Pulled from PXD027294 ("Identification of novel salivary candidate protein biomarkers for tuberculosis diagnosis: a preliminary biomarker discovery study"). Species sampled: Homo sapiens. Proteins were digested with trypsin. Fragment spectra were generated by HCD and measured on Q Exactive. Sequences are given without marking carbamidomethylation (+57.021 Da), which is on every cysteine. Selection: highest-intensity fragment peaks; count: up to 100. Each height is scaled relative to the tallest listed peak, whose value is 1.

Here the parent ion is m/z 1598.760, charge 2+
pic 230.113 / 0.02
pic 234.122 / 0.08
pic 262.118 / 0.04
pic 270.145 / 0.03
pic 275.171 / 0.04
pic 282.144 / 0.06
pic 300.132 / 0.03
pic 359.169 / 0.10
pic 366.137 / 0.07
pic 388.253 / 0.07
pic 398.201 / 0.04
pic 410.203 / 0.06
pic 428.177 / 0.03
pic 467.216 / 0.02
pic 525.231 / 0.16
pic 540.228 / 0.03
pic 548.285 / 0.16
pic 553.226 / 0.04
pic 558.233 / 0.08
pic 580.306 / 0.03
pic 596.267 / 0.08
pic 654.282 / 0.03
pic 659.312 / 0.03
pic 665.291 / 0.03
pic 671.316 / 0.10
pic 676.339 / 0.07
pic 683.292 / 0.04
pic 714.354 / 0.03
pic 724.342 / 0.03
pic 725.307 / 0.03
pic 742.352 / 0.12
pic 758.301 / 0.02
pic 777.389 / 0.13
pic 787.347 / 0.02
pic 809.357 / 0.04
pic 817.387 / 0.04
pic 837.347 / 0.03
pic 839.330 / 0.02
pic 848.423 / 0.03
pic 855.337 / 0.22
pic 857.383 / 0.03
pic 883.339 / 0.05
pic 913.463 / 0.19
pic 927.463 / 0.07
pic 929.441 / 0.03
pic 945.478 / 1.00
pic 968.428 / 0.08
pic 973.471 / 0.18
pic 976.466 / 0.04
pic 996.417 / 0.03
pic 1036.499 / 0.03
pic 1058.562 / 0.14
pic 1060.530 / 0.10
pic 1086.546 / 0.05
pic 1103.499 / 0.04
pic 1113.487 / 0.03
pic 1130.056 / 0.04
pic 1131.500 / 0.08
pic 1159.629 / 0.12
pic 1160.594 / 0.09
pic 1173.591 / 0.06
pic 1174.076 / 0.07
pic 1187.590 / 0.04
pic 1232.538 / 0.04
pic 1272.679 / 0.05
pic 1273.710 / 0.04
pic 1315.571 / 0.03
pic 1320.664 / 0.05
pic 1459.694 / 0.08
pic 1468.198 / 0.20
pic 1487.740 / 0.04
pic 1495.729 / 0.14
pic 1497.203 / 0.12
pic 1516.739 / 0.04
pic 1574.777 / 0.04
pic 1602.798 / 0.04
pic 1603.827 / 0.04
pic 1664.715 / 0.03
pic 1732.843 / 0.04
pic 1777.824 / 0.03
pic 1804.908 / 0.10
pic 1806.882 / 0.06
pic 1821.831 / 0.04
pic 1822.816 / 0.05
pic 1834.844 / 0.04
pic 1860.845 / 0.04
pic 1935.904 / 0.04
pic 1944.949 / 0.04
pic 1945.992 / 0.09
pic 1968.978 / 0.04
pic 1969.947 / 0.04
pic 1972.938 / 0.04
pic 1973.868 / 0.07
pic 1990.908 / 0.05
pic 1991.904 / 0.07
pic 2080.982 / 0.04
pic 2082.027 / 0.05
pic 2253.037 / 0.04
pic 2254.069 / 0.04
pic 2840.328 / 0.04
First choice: NFPPSQDASGDLYTTSS[+27.9949]QLTLPATQCLAGK
Probability correct: 0.50
Alternative assignments: NFPPSQDASGDLYTTS[+27.9949]SQLTLPATQCLAGK - 0.35; something else - 0.15
These differ only in where the modification sits.
Measured neutral mass: 3195.505 Da
Matched peaks, assuming the first: 275.171 y3 | 388.253 y4 | 548.285 y5 | 676.339 y6 | 777.389 y7 | 848.423 y8 | 945.478 y9 | 1058.562 y10 | 1272.679 y12 | 1602.798 y15 | 1804.908 y17 | 1468.198 y28^2+ | 262.118 b2 | 359.169 b3 | 671.316 b6 | 857.383 b8 | 659.312 y6-NH3 | 927.463 y9-H2O | 1459.694 y28-NH3^2+ | 654.282 b6-NH3 | 1664.715 b16-NH3 | 234.122 a2 | 270.145 int. PAT | 282.144 int. PPS | 398.201 int. PATQ | 410.203 int. PPSQ | 428.177 int. PSQD | 525.231 int. PPSQD | 558.233 int. PATQC | 596.267 int. PPSQDA